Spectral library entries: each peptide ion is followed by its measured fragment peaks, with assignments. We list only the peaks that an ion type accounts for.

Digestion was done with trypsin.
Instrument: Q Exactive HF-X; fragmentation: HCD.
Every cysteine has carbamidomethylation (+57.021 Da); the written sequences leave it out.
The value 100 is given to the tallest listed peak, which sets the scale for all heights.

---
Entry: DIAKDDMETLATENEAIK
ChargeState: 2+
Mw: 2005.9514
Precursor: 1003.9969
masses: [129.104, 130.088, 147.115, 200.142, 201.126, 229.121, 260.200, 300.160, 331.238, 543.285, 574.328, 658.313, 703.375, 789.356, 804.421, 854.419, 875.460, 889.939, 890.441, 918.398, 946.482, 988.546, 994.993, 995.488, 1089.595, 1114.521, 1132.531, 1203.575, 1218.636, 1349.681, 1464.709, 1579.736]
heights: [100, 13, 34, 55, 30, 38, 23, 15, 22, 27, 20, 26, 15, 12, 34, 34, 53, 31, 41, 13, 11, 23, 14, 35, 37, 21, 14, 13, 26, 17, 18, 35]
annotation: ["y1-H2O", "y1-NH3", "y1", "AK internal", "a2", "b2", "y2", "b3", "y3", "b5", "y5", "b6", "y6", "b7", "y7", "y15++", "y8", "y16++", "y16++ iso1", "b8", "y17++", "y9", "p-H2O++", "p-NH3++", "y10", "b10-H2O", "b10", "b11", "y11", "y12", "y13", "y14"]
Confidence: 99%

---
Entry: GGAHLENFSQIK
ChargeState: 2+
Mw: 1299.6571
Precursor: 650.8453
masses: [110.073, 120.083, 129.104, 130.088, 147.115, 207.115, 215.142, 235.111, 243.138, 260.200, 295.156, 323.150, 408.241, 436.236, 558.303, 565.282, 642.334, 826.398, 865.451, 978.537, 1041.486]
heights: [100, 36, 79, 41, 93, 33, 26, 26, 24, 31, 41, 59, 23, 33, 65, 20, 23, 19, 50, 54, 28]
annotation: ["immonium H", "immonium F", "y1-H2O", "y1-NH3", "y1", "FS-CO internal", "LE-CO internal", "FS internal", "LE internal", "y2", "a4", "b4", "a5", "b5", "y9++", "b6", "p-NH3++", "b8", "y7", "y8", "b10"]
Confidence: 99%

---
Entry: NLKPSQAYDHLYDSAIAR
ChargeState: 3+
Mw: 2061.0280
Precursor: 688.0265
masses: [110.073, 136.078, 175.122, 200.142, 228.137, 242.189, 249.163, 277.158, 313.154, 339.207, 384.193, 517.316, 523.279, 577.789, 612.316, 632.343, 662.284, 682.352, 795.410, 805.393, 844.918, 845.409, 853.922, 908.496, 917.968, 1017.515, 1045.553, 1160.586, 1323.645]
heights: [16, 19, 11, 60, 19, 7, 13, 13, 6, 6, 7, 23, 7, 9, 17, 10, 8, 8, 36, 10, 9, 8, 100, 17, 15, 6, 12, 9, 6]
annotation: ["immonium H", "immonium Y", "y1", "a2", "b2", "LK internal", "LY-CO internal", "LY internal", "PSQ internal", "b3-NH3", "PSQA internal", "y5", "y9++", "b10++", "y16+++", "y6", "PSQAYD internal", "p-NH3+++", "y7", "y14++", "y15-H2O++", "y15-NH3++", "y15++", "y8", "y16++", "b9", "y9", "y10", "y11"]
Confidence: 99%

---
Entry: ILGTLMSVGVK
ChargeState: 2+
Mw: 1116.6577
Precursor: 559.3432
masses: [129.104, 147.115, 199.183, 227.178, 303.207, 489.309, 620.352, 733.436, 873.491]
heights: [11, 13, 100, 26, 14, 12, 19, 15, 10]
annotation: ["y1-H2O", "y1", "a2", "b2", "y3", "y5", "y6", "y7", "y9-H2O"]
Confidence: 99%